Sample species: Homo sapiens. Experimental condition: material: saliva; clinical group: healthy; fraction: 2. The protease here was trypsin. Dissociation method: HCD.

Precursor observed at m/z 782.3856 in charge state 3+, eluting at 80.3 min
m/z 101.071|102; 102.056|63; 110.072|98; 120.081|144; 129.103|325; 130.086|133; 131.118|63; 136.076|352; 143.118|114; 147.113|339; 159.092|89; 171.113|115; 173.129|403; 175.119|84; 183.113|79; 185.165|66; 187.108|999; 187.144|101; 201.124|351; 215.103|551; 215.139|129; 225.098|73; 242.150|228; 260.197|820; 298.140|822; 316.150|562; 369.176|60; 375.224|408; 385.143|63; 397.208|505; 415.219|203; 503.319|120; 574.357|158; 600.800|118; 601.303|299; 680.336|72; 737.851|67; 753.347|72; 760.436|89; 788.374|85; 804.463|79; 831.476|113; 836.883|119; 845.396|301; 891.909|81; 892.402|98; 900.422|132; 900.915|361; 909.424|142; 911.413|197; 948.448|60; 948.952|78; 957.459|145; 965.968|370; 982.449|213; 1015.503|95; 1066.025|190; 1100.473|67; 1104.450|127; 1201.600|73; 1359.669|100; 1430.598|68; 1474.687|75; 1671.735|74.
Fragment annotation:
y1	147.113
y2	260.197
y3	375.224
y4	503.319
y5	574.357
y6	760.436
y7	831.476
y12	1359.669
y12++	680.336
y13	1474.687
y13++	737.851
y14++	788.374
y15++	845.396
y16++	909.424
y17++	965.968
y18++	1015.503
y19++	1066.025
b2	215.103
b3	316.150
b4	415.219
y1-H2O	129.103
y1-NH3	130.086
y15-NH3++	836.883
y16-H2O++	900.422
y16-NH3++	900.915
y17-NH3++	957.459
b3-H2O	298.140
b4-H2O	397.208
a2	187.108
VT-CO internal	173.129
VT-H2O internal	183.113
VT internal	201.124
LQ internal	242.150
imm. Q	101.071
imm. E	102.056
imm. W	159.092
Possible sequences:
* DVTVLQNTDGNNNEAWAKDLK (99%)
Theoretical neutral mass: 2344.1295 Da; Precursor error: +2.3 ppm; Matched intensity: 75%; Protein: Lactotransferrin (LTF, P02788); Residues: 566-586; Species: Homo sapiens; Observed mass: 2344.135 Da; Order not shown by the fragments: D1-V2, G10-E14